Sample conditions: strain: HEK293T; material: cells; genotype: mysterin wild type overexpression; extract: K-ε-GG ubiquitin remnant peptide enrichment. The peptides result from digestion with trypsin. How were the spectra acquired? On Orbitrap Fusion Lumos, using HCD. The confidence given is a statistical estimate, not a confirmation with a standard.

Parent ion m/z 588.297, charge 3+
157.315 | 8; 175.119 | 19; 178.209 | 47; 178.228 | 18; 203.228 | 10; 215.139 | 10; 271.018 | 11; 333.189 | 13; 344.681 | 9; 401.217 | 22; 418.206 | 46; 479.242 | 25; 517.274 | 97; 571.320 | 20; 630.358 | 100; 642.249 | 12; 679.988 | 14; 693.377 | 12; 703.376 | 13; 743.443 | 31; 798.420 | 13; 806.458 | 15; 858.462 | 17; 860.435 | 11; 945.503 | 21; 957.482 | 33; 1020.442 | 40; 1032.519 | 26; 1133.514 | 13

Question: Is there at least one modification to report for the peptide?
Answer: Yes, it is modified: a diglycine remnant of ubiquitin on K3 and carbamidomethylation on C6.

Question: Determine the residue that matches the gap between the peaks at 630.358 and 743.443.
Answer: The interval measures 113.085 and matches leucine or isoleucine (L/I), residue mass 113.084.

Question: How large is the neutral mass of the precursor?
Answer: 1761.869 Da, from (m/z − 1.00728) × 3.

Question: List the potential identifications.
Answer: SAK[+114.0429]GIC[+57.0215]SSDILVQDR
Est. probability: 99%

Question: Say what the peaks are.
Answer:
- y5+, 630.358
- y4+, 517.274
- y3+, 418.206
- b9+, 1020.442
- y6+, 743.443
- y9+, 1032.519
- b3+, 401.217
- y8+, 945.503
- b5+, 571.320
- y1+, 175.119
- y7+, 858.462
- b10+, 1133.514

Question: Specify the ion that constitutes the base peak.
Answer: Ion y5+ is the peak at m/z 630.358: the last 5 residues (LVQDR), charge 1+.

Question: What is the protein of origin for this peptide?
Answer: E3 ubiquitin-protein ligase RNF213 (RNF213, Q63HN8), residues 2913 to 2927.

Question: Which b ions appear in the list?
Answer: b3, b5, b9 and b10.

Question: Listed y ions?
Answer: y1, y3, y4, y5, y6, y7, y8 and y9.